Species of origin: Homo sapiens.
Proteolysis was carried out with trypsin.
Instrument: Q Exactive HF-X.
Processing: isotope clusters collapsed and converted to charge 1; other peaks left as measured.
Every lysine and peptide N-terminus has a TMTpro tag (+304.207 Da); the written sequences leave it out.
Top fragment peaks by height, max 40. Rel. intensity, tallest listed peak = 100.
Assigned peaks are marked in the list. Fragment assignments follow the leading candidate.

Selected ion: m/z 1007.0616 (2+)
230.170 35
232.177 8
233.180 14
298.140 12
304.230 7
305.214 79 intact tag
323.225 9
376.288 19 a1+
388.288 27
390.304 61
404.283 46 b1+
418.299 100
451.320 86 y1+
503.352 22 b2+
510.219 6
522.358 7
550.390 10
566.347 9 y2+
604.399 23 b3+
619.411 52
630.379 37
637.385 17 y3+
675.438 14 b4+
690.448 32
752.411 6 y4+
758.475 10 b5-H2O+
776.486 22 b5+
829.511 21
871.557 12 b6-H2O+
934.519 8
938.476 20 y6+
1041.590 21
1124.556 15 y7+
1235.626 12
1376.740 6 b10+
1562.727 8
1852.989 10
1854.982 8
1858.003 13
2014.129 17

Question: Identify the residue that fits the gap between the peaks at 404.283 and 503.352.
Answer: The gap equals 99.069 and corresponds to valine (V), which has a residue mass of 99.068.

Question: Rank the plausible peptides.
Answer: VVTATLWGEDADK [firm, 99%]

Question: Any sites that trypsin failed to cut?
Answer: None present.